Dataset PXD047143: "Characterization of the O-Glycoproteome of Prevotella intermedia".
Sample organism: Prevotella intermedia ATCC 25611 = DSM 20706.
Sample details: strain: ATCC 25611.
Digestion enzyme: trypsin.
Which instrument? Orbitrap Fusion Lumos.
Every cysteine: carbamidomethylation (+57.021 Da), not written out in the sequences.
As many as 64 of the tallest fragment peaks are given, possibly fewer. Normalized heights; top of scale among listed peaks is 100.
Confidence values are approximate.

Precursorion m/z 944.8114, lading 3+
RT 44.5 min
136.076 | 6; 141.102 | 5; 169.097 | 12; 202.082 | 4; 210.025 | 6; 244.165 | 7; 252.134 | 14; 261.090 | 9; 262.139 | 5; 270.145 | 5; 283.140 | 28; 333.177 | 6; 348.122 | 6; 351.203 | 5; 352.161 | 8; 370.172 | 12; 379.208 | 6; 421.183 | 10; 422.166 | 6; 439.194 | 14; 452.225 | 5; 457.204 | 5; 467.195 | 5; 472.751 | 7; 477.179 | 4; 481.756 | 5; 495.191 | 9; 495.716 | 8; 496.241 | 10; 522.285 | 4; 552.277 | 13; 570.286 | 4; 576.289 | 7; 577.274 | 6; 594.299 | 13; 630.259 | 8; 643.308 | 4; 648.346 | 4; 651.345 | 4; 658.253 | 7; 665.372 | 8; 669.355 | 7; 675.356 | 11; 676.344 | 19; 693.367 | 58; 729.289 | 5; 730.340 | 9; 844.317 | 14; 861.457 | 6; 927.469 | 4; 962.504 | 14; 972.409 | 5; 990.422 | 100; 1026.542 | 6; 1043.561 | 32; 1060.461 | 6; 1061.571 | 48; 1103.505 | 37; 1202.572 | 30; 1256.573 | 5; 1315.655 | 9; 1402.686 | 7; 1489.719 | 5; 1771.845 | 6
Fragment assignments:
| m/z | ion |
|---|---|
| 990.422 | y8 |
| 693.367 | b6 |
| 1061.571 | b10 |
| 1103.505 | y9 |
| 1043.561 | b10-H2O |
| 1202.572 | y10 |
| 283.140 | int(PAN) |
| 676.344 | b6-NH3 |
| 962.504 | b9 |
| 439.194 | y7²⁺ |
| 252.134 | int(PAT-H2O) |
| 594.299 | b5 |
| 169.097 | int(PA) |
| 370.172 | int(PANS) |
| 675.356 | b6-H2O |
| 496.241 | y4 |
| 261.090 | int(P(ox)M(ox)) |
| 495.191 | int(P(ox)M(ox)SF) |
| 730.340 | y6 |
| 1315.655 | y11 |
| 665.372 | a6 |
| 495.716 | y8²⁺ |
| 658.253 | int(P(ox)M(ox)SFY) |
| 576.289 | b5-H2O |
| 1402.686 | y12 |
| 472.751 | b9-H2O²⁺ |
| 861.457 | b8 |
| 348.122 | int(P(ox)M(ox)S) |
| 379.208 | b3 |
| 577.274 | b5-NH3 |
| 333.177 | y3 |
| 136.076 | immonium Y |
| 1771.845 | y16 |
| 452.225 | int(HSQV) |
| 270.145 | int(PAT) |
| 729.289 | int(P(ox)M(ox)SFYA) |
| 1489.719 | y13 |
| 141.102 | int(PA-CO) |
| 457.204 | int(PANSS) |
| 972.409 | y8-H2O |
| 481.756 | b9²⁺ |
| 262.139 | y2 |
| 570.286 | int(PANSSI) |
| 202.082 | int(NS) |
| 522.285 | b10-H2O²⁺ |
| 643.308 | y5 |
Best candidate: QLHSQVPATVPANSSIVLP(ox)M(ox)SFYADK
Posterior probability: 90%
Calculated monoisotopic mass: 2831.4164 Da
Precursor error: -1.4 ppm
Explained intensity: 84%